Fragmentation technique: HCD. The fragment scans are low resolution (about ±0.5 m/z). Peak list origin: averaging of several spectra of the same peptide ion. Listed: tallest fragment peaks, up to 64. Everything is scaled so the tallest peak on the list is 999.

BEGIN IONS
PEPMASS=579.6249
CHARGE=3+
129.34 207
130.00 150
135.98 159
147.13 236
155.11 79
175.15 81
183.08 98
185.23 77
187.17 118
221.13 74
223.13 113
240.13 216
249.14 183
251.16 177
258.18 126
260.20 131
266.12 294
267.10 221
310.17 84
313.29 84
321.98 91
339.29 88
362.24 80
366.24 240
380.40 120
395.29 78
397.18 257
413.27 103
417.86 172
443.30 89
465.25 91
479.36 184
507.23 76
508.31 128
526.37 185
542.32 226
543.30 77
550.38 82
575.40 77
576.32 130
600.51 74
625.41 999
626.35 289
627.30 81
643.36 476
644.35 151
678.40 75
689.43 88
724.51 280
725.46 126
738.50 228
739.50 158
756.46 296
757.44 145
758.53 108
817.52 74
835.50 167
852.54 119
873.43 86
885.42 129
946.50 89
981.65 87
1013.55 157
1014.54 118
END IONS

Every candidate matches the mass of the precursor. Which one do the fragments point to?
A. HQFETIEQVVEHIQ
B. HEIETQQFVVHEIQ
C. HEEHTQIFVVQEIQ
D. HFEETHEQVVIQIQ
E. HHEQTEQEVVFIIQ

Answer: A

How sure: 0.99
Annotation:
y1 +Q	147.13
y2 +I	260.20
y3 +H	397.18
y4 +E	526.37
y5 +V	625.41
y6 +V	724.51
y7 +Q	852.54
y8 +E	981.65
b2 +HQ	266.12
b3 +F	413.27
b4 +E	542.32
b5 +T	643.36
b6 +I	756.46
b7 +E	885.42
b7^2	443.30
b8 +Q	1013.55
b8^2	507.23
y4-H2O	508.31
y7-NH3	835.50
b2-NH3	249.14
b3-H2O	395.29
y5^2 or b5-H2O^2	313.29
b4 M+1	543.30
b5 M+1	644.35
y6 M+1	725.46
b6 M+1	757.44
b8 M+1	1014.54